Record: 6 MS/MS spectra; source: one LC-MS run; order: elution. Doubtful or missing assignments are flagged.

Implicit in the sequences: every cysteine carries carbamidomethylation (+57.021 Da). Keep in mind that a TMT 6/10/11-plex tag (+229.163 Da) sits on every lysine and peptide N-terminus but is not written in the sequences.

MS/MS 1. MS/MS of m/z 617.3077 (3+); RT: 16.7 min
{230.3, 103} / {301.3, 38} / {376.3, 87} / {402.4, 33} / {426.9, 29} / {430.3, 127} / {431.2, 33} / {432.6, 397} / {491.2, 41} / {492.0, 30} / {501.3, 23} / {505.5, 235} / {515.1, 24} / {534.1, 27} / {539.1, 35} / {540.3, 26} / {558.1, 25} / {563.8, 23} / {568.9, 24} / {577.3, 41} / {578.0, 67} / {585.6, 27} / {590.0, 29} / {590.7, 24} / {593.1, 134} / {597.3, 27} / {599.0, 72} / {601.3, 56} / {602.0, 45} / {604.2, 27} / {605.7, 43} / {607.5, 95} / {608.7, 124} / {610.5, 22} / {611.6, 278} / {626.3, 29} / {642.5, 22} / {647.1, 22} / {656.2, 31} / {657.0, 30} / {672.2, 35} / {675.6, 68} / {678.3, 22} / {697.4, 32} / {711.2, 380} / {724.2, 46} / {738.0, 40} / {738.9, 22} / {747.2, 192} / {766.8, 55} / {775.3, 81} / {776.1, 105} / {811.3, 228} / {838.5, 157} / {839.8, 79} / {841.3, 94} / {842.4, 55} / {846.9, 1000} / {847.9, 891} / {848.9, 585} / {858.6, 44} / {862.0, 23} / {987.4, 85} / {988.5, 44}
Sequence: AEAGGGWEGSASYK and a sodium ion in place of a proton (+21.982 Da), position not fixed by the fragments, strong, 90%
Measured neutral mass: 1848.901 Da
Annotated peaks: {"y12^2+": 711.2, "parent-H2O^3+": 611.6, "b8^2+": 505.5, "b2": 430.3, "y6": 841.3, "y1": 376.3, "y13^2+": 775.3, "y11^2+": 675.6, "y6 iso1": 842.4, "b7": 858.6, "b1": 301.3, "b6": 672.2, "b2 iso1": 431.2, "y4": 697.4, "y3": 626.3, "b3": 501.3}

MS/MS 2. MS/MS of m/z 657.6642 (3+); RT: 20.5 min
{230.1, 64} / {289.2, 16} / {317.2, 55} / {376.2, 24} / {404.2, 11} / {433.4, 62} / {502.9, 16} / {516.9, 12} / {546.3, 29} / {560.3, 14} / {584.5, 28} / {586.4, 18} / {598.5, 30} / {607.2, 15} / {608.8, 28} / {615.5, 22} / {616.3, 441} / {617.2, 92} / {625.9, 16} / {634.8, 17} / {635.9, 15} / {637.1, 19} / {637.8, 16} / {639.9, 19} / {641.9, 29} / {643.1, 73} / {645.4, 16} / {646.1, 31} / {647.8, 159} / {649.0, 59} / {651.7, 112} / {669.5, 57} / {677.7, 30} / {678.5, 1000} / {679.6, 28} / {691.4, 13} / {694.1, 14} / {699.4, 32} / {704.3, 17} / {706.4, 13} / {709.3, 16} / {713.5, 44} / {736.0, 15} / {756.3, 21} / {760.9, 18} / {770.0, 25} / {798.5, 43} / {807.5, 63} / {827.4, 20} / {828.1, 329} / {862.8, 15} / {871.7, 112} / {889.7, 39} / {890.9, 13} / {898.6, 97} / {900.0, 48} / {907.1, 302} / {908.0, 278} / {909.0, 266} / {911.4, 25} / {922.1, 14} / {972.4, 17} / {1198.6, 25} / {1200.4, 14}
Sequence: SPSDSGYSYETIGK plus a sodium ion in place of a proton (+21.982 Da), site not determined, strong, 90%
Measured neutral mass: 1969.971 Da
Annotated peaks: {"y10^2+": 678.5, "b4": 616.3, "y13^2+": 828.1, "y4": 647.8, "parent-H2O^3+": 651.7, "b4 iso1": 617.2, "y2": 433.4, "y10-H2O^2+": 669.5, "b1": 317.2, "b11^2+": 713.5, "b4-H2O": 598.5, "y3": 546.3, "b12^2+": 770.0, "y1": 376.2}

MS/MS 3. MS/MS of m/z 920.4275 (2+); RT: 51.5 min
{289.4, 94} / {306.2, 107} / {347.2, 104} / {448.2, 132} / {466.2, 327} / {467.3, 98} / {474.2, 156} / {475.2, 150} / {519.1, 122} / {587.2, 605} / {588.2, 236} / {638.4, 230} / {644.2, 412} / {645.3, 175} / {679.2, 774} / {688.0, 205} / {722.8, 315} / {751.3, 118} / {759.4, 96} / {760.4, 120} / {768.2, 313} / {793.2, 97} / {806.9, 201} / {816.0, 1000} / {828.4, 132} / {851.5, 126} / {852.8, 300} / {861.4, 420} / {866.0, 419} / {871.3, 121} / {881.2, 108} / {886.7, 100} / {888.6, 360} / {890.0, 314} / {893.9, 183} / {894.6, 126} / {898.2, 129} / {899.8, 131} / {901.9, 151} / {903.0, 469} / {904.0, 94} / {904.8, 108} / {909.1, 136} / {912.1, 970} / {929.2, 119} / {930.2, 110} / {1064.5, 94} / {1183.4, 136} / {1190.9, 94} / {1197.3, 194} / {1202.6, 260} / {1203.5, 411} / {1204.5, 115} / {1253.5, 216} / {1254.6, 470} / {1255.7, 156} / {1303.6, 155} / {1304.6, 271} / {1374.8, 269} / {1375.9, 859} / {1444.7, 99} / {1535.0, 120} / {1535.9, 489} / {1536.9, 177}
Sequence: DELGPSTCLTACWT, very strong, 99%
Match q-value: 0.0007
Measured neutral mass: 1838.840 Da
Annotated peaks: {"b3": 587.2, "b4": 644.2, "y3": 466.2, "b11": 1374.8, "b9": 1202.6, "b3 iso1": 588.2, "y5": 638.4, "y11": 1253.5, "b4 iso1": 645.3, "b2": 474.2, "b10": 1303.6, "y3-H2O": 448.2, "b6": 828.4, "y6": 751.3, "y2": 306.2, "y3 iso1": 467.3}

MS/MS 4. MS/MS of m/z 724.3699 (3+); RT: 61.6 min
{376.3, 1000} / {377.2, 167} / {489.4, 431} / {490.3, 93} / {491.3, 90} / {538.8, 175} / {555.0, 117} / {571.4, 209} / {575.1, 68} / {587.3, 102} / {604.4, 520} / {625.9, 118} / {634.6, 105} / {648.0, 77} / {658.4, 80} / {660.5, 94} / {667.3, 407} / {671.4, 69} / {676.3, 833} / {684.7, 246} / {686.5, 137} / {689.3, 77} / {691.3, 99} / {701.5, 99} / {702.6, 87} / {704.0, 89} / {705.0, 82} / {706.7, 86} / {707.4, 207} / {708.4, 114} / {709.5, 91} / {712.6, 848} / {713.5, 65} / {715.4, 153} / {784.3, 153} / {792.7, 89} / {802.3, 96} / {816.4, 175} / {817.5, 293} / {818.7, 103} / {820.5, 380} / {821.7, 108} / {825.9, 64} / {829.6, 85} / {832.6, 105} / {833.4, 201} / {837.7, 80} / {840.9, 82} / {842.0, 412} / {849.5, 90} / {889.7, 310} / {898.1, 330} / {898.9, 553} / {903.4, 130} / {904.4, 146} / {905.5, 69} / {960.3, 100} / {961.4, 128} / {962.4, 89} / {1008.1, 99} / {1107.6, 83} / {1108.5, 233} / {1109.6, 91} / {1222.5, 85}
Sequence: IDIN(deam)MSGFNETDDLK, very strong, 98%
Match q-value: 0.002
Measured neutral mass: 2170.088 Da
Annotated peaks: {"y1": 376.3, "b10^2+": 676.3, "b14^2+": 898.9, "y3": 604.4, "y2": 489.4, "b13^2+": 842.0, "b10-H2O^2+": 667.3, "y5": 820.5, "b14-H2O^2+": 889.7, "b5": 817.5, "b8": 1108.5, "b3": 571.4, "y1 iso1": 377.2, "b6": 904.4, "b4": 686.5, "b8^2+": 555.0, "y5 iso1": 821.7, "y9^2+": 634.6, "y2 iso1": 490.3, "b8 iso1": 1109.6, "b9": 1222.5, "a4": 658.4, "b6 iso1": 905.5}

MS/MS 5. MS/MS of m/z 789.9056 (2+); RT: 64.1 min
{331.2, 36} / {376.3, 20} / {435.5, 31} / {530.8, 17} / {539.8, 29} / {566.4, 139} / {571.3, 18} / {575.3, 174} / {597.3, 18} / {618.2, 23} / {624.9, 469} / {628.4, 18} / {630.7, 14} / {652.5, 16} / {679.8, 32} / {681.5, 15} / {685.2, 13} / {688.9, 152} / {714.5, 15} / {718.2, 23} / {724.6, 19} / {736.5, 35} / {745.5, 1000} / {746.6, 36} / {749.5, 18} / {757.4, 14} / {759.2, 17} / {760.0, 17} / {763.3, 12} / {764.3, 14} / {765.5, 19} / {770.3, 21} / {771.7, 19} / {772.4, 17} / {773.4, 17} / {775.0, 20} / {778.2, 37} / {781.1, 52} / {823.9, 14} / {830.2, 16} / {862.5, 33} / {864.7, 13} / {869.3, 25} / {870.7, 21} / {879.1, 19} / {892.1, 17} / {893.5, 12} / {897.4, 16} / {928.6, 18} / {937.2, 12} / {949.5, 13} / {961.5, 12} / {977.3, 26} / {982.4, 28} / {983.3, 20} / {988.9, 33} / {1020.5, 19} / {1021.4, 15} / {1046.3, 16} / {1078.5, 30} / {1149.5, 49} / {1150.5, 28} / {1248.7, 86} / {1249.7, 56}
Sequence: LDCPFDTAVQLA, strong, 90%
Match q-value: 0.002
Measured neutral mass: 1577.797 Da
Annotated peaks: {"b9": 1248.7, "b9 iso1": 1249.7, "parent-H2O^2+": 781.1, "b8": 1149.5, "y3": 331.2, "b5": 862.5, "b7": 1078.5, "b8 iso1": 1150.5, "b6": 977.3, "b3": 618.2}

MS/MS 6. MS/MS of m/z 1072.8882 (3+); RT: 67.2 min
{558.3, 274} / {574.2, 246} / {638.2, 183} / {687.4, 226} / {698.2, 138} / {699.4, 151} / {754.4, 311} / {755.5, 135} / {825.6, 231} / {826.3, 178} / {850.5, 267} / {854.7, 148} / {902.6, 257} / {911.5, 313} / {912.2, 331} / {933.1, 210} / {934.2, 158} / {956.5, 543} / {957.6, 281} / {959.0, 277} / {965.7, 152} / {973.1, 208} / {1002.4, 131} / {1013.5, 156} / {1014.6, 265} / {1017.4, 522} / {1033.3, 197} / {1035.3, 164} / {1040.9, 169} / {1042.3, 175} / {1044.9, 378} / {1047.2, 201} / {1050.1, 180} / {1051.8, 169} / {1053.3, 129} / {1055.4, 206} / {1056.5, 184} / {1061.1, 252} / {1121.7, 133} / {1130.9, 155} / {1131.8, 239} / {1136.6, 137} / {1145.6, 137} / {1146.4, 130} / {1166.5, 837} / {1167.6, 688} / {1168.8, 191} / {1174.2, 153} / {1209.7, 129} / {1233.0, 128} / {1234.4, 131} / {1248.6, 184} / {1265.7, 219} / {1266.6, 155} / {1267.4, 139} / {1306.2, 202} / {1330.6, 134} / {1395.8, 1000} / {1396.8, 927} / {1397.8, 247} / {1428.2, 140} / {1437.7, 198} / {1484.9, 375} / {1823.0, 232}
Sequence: TVQPVAMGPDGLPVDASSVSNN(deam)YIQTLGR, moderate, 75% or TVQPVAMGPDGLPVDASSVSN(deam)NYIQTLGR, very weak, 10%
The peaks do not settle the modification site.
Measured neutral mass: 3215.643 Da
Annotated peaks (best match): {"b12": 1395.8, "b12 iso1": 1396.8, "y10": 1166.5, "y10 iso1": 1167.6, "b7": 956.5, "b19-H2O^2+": 1017.4, "y17^2+": 911.5, "b5": 754.4, "b7 iso1": 957.6, "b3": 558.3, "y7": 850.5, "y5": 574.2, "b6": 825.6, "y6": 687.4, "y11 or b23^2+": 1265.7, "b17^2+": 933.1, "y11-NH3": 1248.6, "b8": 1013.5, "y22^2+": 1130.9, "y8": 965.7, "b5 iso1": 755.5, "y26^2+": 1330.6}

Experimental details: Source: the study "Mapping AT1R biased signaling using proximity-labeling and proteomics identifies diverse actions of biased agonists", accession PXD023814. The specimen is from Homo sapiens. Sample details: material: cells (streptavidin-enriched proximity-labeled proteins); genotype: doxycycline-inducible AT1R-APEX overexpression; extract: biotin-streptavidin enrichment; method: TMT multiplexed labeling, Orbitrap. Digestion protease: trypsin. Fragmentation = CID. MS2 resolution: low (0.5 m/z tolerance).